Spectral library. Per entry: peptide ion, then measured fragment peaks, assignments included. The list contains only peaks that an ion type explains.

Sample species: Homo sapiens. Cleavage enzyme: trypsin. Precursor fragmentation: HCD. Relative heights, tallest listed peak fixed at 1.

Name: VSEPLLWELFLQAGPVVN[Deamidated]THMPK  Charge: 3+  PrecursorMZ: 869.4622
101.07,0.07 imm(Q)
102.06,0.46 imm(E)
110.07,0.22 imm(H)
120.08,1.00 imm(F)
129.10,0.27 y1-H2O
130.09,0.12 y1-NH3
147.11,0.23 y1
159.09,0.13 imm(W)
159.11,0.10 a2
169.10,0.23 b2-H2O
187.11,0.09 b2
226.15,0.11 y2-H2O
244.17,0.31 y2
298.14,0.08 b3-H2O
324.23,0.33 internal PLL
354.14,0.11 internal N[Deamidated]TH
370.15,0.11 internal THM
375.20,0.09 y3
390.20,0.07 internal ELF
429.21,0.23 internal LWE
485.18,0.26 internal N[Deamidated]THM
512.26,0.13 y4
542.30,0.08 internal LLWE
613.31,0.31 y5
639.35,0.10 internal PLLWE
728.34,0.30 y6
752.43,0.10 internal PLLWEL
809.39,0.07 y7-H2O
1023.52,0.27 y9
1080.54,0.29 y10
1151.59,0.12 y11
1262.62,0.11 y12-NH3
Assignment confidence: 99%

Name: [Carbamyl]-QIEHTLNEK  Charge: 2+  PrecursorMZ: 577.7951
239.11,0.10 internal HT
258.14,0.25 y2-H2O
268.13,0.11 b2-NH3
276.15,0.14 y2
285.16,0.18 b2
362.19,0.09 y6-H2O++
371.20,0.34 y6++
390.20,0.28 y3
426.71,0.12 y7-H2O++
435.72,0.13 y7++
503.28,0.26 y4
534.23,0.12 b4-NH3
551.26,0.13 b4
568.79,0.12 parent-H2O++
569.28,1.00 parent-NH3++
604.33,0.67 y5
635.28,0.13 b5-NH3
652.31,0.12 b5
723.38,0.14 y6-H2O
741.39,0.90 y6
748.36,0.13 b6-NH3
852.43,0.26 y7-H2O
862.41,0.12 b7-NH3
870.43,0.78 y7
879.43,0.09 b7
965.50,0.08 y8-H2O
983.52,0.51 y8
991.45,0.12 b8-NH3
Assignment confidence: 99%

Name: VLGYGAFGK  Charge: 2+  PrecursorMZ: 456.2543
120.08,0.20 imm(F)
129.10,0.11 y1-H2O
130.09,0.04 y1-NH3
136.08,0.10 imm(Y)
143.12,0.03 internal LG-CO
147.11,0.10 y1
171.11,0.04 internal LG
185.17,1.00 a2
186.12,0.03 y2-H2O
191.12,0.03 internal AF-CO
193.10,0.04 internal GY-CO
204.13,0.17 y2
213.16,0.24 b2
219.11,0.02 internal AF
221.09,0.03 internal GY
270.18,0.04 b3
276.13,0.02 internal GAF
278.11,0.08 internal GYG
292.13,0.02 internal YGA
333.16,0.04 internal GAFG
349.15,0.09 internal GYGA
351.20,0.25 y3
422.24,0.06 y4
479.26,0.17 y5
642.33,0.09 y6
699.35,0.77 y7
812.43,0.17 y8
Assignment confidence: 99%